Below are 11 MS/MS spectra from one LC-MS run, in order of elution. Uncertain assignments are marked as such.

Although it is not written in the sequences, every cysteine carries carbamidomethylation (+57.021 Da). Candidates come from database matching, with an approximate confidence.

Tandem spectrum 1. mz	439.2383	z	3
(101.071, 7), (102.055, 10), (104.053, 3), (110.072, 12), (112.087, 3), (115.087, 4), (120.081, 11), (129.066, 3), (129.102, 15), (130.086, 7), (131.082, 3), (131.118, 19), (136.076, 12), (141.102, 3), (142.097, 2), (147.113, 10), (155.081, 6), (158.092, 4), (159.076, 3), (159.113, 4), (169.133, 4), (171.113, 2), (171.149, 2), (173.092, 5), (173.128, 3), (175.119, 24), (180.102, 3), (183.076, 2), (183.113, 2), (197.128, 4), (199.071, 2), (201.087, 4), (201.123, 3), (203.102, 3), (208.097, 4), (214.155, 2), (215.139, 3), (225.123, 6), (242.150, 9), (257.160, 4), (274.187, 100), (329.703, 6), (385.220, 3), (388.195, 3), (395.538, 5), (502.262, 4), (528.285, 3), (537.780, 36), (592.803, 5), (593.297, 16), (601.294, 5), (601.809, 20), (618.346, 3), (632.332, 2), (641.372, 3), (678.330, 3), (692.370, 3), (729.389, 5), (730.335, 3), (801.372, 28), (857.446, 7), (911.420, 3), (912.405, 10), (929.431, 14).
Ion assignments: y1 +R = 175.119 | y2 +V = 274.187 | y5(2+) +LRD = 329.703 | y8(2+) +ESE = 502.262 | y9(2+) +A = 537.780 | y10(2+) +Q = 601.809 | b2 +IQ = 242.150 | y1-NH3 = 158.092 | y2-NH3 = 257.160 | y4-NH3 = 528.285 | y5-NH3 = 641.372 | y6-H2O(2+) = 385.220 | y7-NH3 = 857.446 | y10-H2O(2+) = 592.803 | y10-NH3(2+) = 593.297 | b2-NH3 = 225.123 | a2 = 214.155 | int(AE-CO) = 173.092 | int(AE-H2O) = 183.076 | int(AE) = 201.087 | imm. Q = 101.071 | imm. E = 102.055 | imm. R-NH3 = 112.087
Matches:
1) IQAESELRDVR 0.99
PTMs: none
Elemental formula: C54H94N18O20
Precursor mass error: +3.0 ppm
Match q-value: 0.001
From protein: Envoplakin a (evpla, A0A671YGU6)
Order not shown by the fragments: E4-E6, L7-D9

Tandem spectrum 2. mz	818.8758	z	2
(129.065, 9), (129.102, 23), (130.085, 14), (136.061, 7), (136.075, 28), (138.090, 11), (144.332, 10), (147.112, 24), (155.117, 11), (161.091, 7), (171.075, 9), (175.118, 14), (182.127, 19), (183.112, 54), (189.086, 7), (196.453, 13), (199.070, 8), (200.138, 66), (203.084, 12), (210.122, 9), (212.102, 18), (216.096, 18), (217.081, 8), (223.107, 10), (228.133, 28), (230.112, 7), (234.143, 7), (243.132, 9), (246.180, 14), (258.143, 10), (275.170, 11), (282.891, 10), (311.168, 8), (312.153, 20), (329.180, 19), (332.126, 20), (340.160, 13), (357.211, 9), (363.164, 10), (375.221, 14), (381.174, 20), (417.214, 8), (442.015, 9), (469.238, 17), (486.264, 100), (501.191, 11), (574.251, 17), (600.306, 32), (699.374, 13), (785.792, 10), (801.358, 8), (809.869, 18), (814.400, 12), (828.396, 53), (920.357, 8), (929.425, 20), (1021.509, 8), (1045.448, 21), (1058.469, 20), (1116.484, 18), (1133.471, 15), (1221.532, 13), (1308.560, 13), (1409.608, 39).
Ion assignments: y1 +K = 147.112 | y2 +Q = 275.170 | y4 +PN = 486.264 | y5 +N = 600.306 | y6 +V = 699.374 | y7 +D = 814.400 | y8 +D = 929.425 | y9 +E = 1058.469 | y10 +Y = 1221.532 | y11 +S = 1308.560 | y12 +T = 1409.608 | b2 +QV = 228.133 | b3 +T = 329.180 | y1-H2O = 129.102 | y1-NH3 = 130.085 | y2-NH3 = 258.143 | y4-NH3 = 469.238 | b2-H2O = 210.122 | b3-H2O = 311.168 | b3-NH3 = 312.153 | b8-H2O = 920.357 | b10-H2O = 1133.471 | a2 = 200.138 | p-H2O(2+) = 809.869 | int(TS-CO) = 161.091 | int(TS-H2O) = 171.075 | int(TS) = 189.086 | int(NP) = 212.102 | int(PNQ) = 340.160 | imm. Y = 136.075
Matches:
1) QVTSYEDDVNPNQK 0.99
PTMs: none
Elemental formula: C68H105N19O28
Precursor mass error: -0.4 ppm
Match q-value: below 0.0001
From protein: NBAS subunit of NRZ tethering complex (NBAS, A0A671WDC9)
Order not shown by the fragments: Q1-V2, P11-N12

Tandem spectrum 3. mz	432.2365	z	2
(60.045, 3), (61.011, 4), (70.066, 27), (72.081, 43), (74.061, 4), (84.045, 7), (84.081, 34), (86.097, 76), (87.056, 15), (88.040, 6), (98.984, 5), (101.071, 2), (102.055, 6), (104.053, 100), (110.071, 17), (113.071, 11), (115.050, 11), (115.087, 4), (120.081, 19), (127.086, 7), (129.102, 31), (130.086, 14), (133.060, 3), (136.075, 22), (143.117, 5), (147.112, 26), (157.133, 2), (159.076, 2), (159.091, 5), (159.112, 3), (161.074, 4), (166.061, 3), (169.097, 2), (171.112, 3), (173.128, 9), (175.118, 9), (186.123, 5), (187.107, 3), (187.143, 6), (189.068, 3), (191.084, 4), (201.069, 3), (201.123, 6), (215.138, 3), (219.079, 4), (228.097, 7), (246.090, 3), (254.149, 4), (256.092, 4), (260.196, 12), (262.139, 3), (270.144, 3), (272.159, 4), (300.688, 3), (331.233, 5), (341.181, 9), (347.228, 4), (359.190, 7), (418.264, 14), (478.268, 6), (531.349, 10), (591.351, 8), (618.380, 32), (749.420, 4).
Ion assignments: y1 +K = 147.112 | y2 +L = 260.196 | y3 +A = 331.233 | y4 +S = 418.264 | y5 +L = 531.349 | y6 +S = 618.380 | y7 +M = 749.420 | b2 +GG = 115.050 | b3 +M = 246.090 | y1-H2O = 129.102 | y1-NH3 = 130.086 | y4-NH3(2+) = 201.123 | y6-H2O(2+) = 300.688 | a2 = 87.056 | int(SA) = 159.076 | int(GM-CO) = 161.074 | int(GM) = 189.068 | int(MS-CO) = 191.084 | int(MS-H2O) = 201.069 | int(MS) = 219.079 | int(LSA-H2O) = 254.149 | int(LSA) = 272.159 | int(SLSA) = 359.190 | imm. S = 60.045 | imm. K-NH3 = 84.081 | imm. L/I = 86.097 | imm. M = 104.053
Matches:
1) GGMSLSALK 0.99
PTMs: none
Elemental formula: C36H66N10O12S
Precursor mass error: +0.2 ppm
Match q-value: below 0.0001
From protein: Histone H1 (A0A671VCQ7)
Order not shown by the fragments: none

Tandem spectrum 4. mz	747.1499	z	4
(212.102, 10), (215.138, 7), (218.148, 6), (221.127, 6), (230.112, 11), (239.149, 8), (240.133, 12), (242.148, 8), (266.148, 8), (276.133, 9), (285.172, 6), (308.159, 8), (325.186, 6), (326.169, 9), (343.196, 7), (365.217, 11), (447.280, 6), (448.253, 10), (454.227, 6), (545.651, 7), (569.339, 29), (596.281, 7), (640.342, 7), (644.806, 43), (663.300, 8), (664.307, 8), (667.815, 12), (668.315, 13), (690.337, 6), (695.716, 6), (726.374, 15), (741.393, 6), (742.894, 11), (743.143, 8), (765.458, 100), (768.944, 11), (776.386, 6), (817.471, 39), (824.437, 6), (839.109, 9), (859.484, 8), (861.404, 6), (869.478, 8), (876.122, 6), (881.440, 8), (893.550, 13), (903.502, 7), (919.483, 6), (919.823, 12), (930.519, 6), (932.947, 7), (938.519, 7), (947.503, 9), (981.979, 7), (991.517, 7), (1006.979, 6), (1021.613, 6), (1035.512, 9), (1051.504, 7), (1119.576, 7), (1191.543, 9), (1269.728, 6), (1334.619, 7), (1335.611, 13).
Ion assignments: y5 = 569.339 | y5(2+) = 285.172 | y7 +PV = 765.458 | y8 +K = 893.550 | y8(2+) = 447.280 | y9 +Q = 1021.613 | y11 +TF = 1269.728 | y14(2+) +PAV = 768.944 | y15(2+) +P = 817.471 | y18(2+) +AGN = 938.519 | y24(3+) = 839.109 | y26(3+) +IQ = 919.483 | b2 +QT = 230.112 | b3 +I = 343.196 | b2-H2O = 212.102 | b3-H2O = 325.186 | b3-NH3 = 326.169 | b4-NH3 = 454.227 | b13-H2O = 1334.619 | b13-NH3 = 1335.611 | b13-H2O(2+) = 667.815 | p-NH3(4+) = 742.894 | int(TI) = 215.138 | int(IQ) = 242.148 | int(PPA) = 266.148 | int(FQ) = 276.133 | int(PPAV) = 365.217 | b13-H2O(2+) M+1 = 668.315 | p-NH3(4+) M+1 = 743.143 | y26(3+) M+1 = 919.823
Matches:
1) QTIQCAVTHAAGNPPAVTFQKPVPPISR 0.90
PTMs: only the fixed ones
Elemental formula: C132H213N39O38S
Precursor mass error: +1.7 ppm
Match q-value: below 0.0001
From protein: Ig-like domain-containing protein (A0A671USN8)
Order not shown by the fragments: Q1-T2, C5-A10, A11-N13, P15-V17, T18-F19, P22-V23, P24-R28

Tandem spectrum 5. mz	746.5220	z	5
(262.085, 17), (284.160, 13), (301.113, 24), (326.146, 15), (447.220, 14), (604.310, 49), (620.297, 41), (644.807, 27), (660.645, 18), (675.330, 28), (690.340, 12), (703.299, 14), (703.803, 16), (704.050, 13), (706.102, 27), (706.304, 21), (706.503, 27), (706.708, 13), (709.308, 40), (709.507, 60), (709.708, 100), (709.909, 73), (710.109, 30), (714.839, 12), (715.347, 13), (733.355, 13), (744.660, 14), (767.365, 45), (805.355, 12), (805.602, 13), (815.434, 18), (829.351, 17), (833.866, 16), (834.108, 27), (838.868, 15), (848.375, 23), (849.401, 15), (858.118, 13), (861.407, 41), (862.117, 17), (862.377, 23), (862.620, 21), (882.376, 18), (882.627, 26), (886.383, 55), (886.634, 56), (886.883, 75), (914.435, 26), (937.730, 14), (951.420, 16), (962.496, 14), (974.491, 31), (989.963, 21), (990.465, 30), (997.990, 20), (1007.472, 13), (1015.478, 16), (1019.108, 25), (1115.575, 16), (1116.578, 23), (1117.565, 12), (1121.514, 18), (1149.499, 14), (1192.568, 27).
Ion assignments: y5 = 604.310 | y6 +E = 733.355 | y7 +D = 848.375 | y16(2+) = 1007.472 | y29(5+) = 709.308 | y6-H2O = 715.347 | y29(5+) M+1 = 709.507 | y29(5+) M+2 = 709.708 | y29(5+) M+3 = 709.909
Matches:
1) GEPNNYGGQREDCTHINFRGDYWNDEPCSLK 0.60

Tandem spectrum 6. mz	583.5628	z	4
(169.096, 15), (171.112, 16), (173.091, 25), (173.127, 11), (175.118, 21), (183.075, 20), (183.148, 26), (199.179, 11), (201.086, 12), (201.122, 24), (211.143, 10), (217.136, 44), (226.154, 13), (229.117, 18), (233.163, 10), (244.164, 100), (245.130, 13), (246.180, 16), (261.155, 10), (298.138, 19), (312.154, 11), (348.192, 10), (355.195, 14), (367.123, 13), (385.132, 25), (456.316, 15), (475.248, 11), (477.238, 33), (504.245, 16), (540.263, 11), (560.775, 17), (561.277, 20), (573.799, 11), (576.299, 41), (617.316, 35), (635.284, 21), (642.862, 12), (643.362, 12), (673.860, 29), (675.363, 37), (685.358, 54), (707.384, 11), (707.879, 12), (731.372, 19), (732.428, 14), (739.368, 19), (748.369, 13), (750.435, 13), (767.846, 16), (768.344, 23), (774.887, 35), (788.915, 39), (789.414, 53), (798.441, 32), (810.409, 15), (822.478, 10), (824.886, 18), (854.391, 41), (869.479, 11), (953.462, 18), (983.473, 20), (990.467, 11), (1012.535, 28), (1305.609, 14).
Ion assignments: y2 +VK = 246.180 | y4 +PL = 456.316 | y6 +FE = 732.428 | y7 +H = 869.479 | b7 = 810.409 | b10(2+) +PVD = 561.277
Matches:
1) KISQEHSPVDLEVHFEPLVK 0.90
PTMs: none
Elemental formula: C106H167N27O32
Precursor mass error: -2.1 ppm
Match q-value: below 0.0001
From protein: Protein phosphatase 2, regulatory subunit A, beta b (PPP2R1B, A0A671WF64)
Order not shown by the fragments: K1-S7, P8-D10, L11-V13, F15-E16, P17-L18, V19-K20
Apparently also in the isolation window: RATLNELVDYVSTNR/3 at m/z 584.31, with y1 = 175.118 | y4 = 477.238 | b6 = 685.358 | y6 = 739.368 | b7 = 798.441 | y7 = 854.391 | y8 = 953.462 | b9 = 1012.535

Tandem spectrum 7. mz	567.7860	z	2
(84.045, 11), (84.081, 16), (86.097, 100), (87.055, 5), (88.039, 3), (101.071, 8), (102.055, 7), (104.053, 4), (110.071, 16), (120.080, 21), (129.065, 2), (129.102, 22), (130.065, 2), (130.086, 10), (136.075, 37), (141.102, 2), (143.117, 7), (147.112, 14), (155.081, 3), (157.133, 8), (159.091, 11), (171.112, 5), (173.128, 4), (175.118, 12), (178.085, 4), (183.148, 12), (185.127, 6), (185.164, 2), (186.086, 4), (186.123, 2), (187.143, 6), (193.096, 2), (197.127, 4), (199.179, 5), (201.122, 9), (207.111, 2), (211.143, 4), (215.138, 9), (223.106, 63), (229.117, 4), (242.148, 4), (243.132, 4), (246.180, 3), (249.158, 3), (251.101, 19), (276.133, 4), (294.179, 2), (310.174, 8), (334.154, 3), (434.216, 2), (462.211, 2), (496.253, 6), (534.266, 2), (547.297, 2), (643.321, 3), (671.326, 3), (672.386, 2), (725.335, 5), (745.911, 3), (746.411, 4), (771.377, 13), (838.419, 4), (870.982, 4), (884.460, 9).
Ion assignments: y1 +K = 147.112 | y2 +Y = 310.174 | y3 +W = 496.253 | y4 +F = 643.321 | y6 +GA = 771.377 | y7 +L = 884.460 | b2 +SY = 251.101 | y1-H2O = 129.102 | y1-NH3 = 130.086 | y7-NH3(2+) = 434.216 | a2 = 223.106 | int(GA-CO) = 101.071 | int(GA) = 129.065 | int(LG-CO) = 143.117 | int(LG) = 171.112 | int(LGA) = 242.148 | int(GAF) = 276.133 | int(FW) = 334.154 | int(GAFW) = 462.211 | imm. K-NH3 = 84.081 | imm. L/I = 86.097 | imm. F = 120.080 | imm. Y = 136.075 | imm. W = 159.091
Matches:
1) SYLGAFWYK 0.99
PTMs: none
Elemental formula: C58H75N11O13
Precursor mass error: +2.5 ppm
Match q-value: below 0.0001
From protein: Microfibril-associated glycoprotein 4-like (LOC115578174, A0A671WQ34)
Order not shown by the fragments: S1-Y2, G4-A5

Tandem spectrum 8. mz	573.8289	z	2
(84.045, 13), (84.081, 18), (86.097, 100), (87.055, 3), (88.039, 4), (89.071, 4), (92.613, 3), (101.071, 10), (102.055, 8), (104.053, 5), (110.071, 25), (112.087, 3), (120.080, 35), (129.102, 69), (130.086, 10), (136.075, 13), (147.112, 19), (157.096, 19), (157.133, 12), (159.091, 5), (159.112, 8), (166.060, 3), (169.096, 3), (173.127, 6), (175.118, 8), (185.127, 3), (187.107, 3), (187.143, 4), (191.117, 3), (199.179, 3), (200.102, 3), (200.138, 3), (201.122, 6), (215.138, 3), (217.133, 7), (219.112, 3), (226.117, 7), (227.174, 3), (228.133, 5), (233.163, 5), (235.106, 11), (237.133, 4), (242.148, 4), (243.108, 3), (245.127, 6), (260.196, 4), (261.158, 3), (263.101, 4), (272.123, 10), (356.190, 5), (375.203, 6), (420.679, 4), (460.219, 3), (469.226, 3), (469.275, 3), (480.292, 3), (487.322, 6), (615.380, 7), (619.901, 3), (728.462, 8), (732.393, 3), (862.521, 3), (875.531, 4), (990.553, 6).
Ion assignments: y1 +K = 147.112 | y2 +I = 260.196 | y4 +NL = 487.322 | y5 +Q = 615.380 | y6 +L = 728.462 | y7 +F = 875.531 | y8 +D = 990.553 | b2 +GV = 157.096 | b3 +D = 272.123 | y1-NH3 = 130.086 | a2 = 129.102 | int(LI-CO) = 199.179 | int(NL-CO) = 200.138 | int(LI) = 227.174 | int(NL) = 228.133 | int(FL-CO) = 233.163 | int(DF-CO) = 235.106 | int(LQ) = 242.148 | int(QN) = 243.108 | int(FL) = 261.158 | int(DF) = 263.101 | int(LQN) = 356.190 | int(LQNL) = 469.275 | imm. Q-NH3 = 84.045 | imm. K-NH3 = 84.081 | imm. L/I = 86.097 | imm. N = 87.055 | imm. D = 88.039 | imm. Q = 101.071 | imm. F = 120.080
Matches:
1) GVDFLQNLIK 0.99
PTMs: none
Elemental formula: C53H87N13O15
Precursor mass error: -1.1 ppm
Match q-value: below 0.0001
From protein: ArfGAP with SH3 domain, ankyrin repeat and PH domain 2b (asap2b, A0A671VZ50)
Order not shown by the fragments: G1-V2, N7-L8

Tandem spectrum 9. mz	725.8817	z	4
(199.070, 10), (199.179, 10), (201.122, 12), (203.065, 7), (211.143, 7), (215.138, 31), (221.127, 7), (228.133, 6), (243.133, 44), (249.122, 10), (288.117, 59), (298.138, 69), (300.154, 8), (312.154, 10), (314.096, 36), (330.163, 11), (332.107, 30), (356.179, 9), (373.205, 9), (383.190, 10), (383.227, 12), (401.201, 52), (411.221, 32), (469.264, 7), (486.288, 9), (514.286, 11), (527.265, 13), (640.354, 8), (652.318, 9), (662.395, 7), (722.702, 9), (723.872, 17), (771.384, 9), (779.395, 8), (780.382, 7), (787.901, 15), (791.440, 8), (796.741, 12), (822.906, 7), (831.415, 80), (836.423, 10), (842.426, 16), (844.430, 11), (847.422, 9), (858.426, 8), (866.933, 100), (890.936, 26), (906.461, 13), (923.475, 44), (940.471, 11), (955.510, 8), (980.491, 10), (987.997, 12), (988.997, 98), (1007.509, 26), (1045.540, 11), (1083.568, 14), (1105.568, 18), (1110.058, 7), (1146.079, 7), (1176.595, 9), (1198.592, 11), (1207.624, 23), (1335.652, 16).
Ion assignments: y4 = 527.265 | y5 +L = 640.354 | y6 +M = 771.384 | y7 +A = 842.426 | y8 +I = 955.510 | y9 +Q = 1083.568 | y10 +D = 1198.592 | y11 +H = 1335.652 | y15(2+) = 847.422 | y16(2+) +S = 890.936 | y17(2+) +V = 940.471 | y18(2+) +P = 988.997 | y19(2+) +L = 1045.540 | y20(2+) +E = 1110.058 | b3 +TGE = 288.117 | b4 +L = 401.201 | b5 +I = 514.286 | y18-NH3(2+) = 980.491 | b4-H2O = 383.190 | a4 = 373.205 | a5 = 486.288 | int(PAE) = 298.138 | int(GEL) = 300.154 | int(IPAE) = 411.221
Matches:
1) TGELIPAELPVSGSTLHDQIAMLSHQR 0.99
PTMs: none
Elemental formula: C125H206N36O41S
Precursor mass error: +4.0 ppm
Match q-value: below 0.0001
From protein: Adenosine deaminase RNA specific (adar, A0A671WCS5)
Order not shown by the fragments: T1-E3, P6-A7, G13-L16, S24-R27
Apparently also in the isolation window: LESLTDEINFLR/2 at m/z 725.38, with b2 = 243.133 | b3 = 330.163 | y5 = 662.395 | y6 = 791.440 | y7 = 906.461 | y8 = 1007.509 | y10 = 1207.624

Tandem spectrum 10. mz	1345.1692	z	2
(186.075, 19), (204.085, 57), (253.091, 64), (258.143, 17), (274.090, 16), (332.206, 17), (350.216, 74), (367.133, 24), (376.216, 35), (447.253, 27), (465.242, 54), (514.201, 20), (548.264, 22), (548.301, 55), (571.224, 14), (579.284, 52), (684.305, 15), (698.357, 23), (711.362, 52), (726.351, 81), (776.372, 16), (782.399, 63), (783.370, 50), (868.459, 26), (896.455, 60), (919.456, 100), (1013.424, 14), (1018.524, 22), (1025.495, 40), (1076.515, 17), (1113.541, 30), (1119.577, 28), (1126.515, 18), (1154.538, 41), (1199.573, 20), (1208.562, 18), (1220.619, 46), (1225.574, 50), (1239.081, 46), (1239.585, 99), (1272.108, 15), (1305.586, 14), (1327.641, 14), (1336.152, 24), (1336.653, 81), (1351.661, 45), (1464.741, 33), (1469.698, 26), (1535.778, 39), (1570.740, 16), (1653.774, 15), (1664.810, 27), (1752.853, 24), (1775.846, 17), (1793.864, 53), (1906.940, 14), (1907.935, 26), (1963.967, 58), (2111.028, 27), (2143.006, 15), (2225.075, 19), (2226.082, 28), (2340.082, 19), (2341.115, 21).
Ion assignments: y3 +TQK = 376.216 | y4 +A = 447.253 | y5 +T = 548.301 | y6 +Y = 711.362 | y7 +A = 782.399 | y8 +H = 919.456 | y9 +V = 1018.524 | y10 +T = 1119.577 | y11 +T = 1220.619 | y12 +M = 1351.661 | y13 +L = 1464.741 | y14 +A = 1535.778 | y15 +E = 1664.810 | y16 +E = 1793.864 | y17 +I = 1906.940 | y18 +G = 1963.967 | y19 +F = 2111.028 | y20 +N = 2225.075 | y21 +D = 2340.082 | y22(2+) +H = 1239.081 | b3 +VIH = 350.216 | b4 +D = 465.242 | b5 +N = 579.284 | b6 +F = 726.351 | b7 +G = 783.370 | b8 +I = 896.455 | b9 +E = 1025.495 | b10 +E = 1154.538 | b11 +A = 1225.574 | b13 +LM = 1469.698 | b14 +T = 1570.740 | b23(2+) = 1272.108 | y2-NH3 = 258.143 | y16-H2O = 1775.846 | b3-H2O = 332.206 | b15-H2O = 1653.774 | b16-H2O = 1752.853 | b22-NH3(2+) = 1199.573 | a6 = 698.357 | a8 = 868.459 | p-H2O(2+) = 1336.152 | p-NH3(2+) = 1336.653 | int(HD) = 253.091 | int(HDN) = 367.133 | int(HDNF) = 514.201 | y22(2+) M+1 = 1239.585 | y17 M+1 = 1907.935 | y20 M+1 = 2226.082
Matches:
1) VIHDNFGIEEALMTTVHAYTATQK 0.99
PTMs: none
Elemental formula: C119H185N31O38S
Precursor mass error: +0.8 ppm
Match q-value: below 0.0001
From protein: Glyceraldehyde-3-phosphate dehydrogenase (GAPDHS, A0A671WFH9)
Order not shown by the fragments: V1-I2, T22-Q23

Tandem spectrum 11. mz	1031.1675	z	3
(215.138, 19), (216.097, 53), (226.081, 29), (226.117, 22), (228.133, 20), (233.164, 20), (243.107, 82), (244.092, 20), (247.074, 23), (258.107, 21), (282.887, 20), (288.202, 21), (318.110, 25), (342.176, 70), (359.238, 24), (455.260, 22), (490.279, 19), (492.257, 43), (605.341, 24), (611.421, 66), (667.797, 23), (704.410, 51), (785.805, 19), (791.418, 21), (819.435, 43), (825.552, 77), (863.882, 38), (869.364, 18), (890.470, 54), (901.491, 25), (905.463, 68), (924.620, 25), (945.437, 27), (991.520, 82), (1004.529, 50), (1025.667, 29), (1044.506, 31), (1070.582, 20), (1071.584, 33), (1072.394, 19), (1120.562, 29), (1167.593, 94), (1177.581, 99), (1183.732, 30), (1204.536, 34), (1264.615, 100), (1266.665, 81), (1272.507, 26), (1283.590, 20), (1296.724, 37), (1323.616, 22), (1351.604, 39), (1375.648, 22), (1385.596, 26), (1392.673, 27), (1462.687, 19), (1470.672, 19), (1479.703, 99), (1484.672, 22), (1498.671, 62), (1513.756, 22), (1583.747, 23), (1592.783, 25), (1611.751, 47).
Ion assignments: y4 = 492.257 | y5 +L = 605.341 | y6 +W = 791.418 | y7 +N = 905.463 | y8 +V = 1004.529 | y9 +Y = 1167.593 | y10 +V = 1266.665 | y24(2+) = 1375.648 | b2 +NQ = 243.107 | b3 +V = 342.176 | b4 +L = 455.260 | b15 = 1611.751 | b16(2+) +D = 863.882 | y13-NH3 = 1592.783 | b2-NH3 = 226.081 | a15 = 1583.747
Matches:
1) NQVLSIFGHDGQDAEDVVYVNWLSMVR 0.90
PTMs: none
Elemental formula: C137H207N37O43S
Precursor mass error: -2.0 ppm
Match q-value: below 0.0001
From protein: Dipeptidyl peptidase 3 (DPP3, A0A671VIP8)
Order not shown by the fragments: N1-Q2, S5-E15, S24-R27

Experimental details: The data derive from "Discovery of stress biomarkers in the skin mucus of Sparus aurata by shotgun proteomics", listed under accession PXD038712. The analysed material came from Sparus aurata. The protease used was trypsin. Acquired on Q Exactive.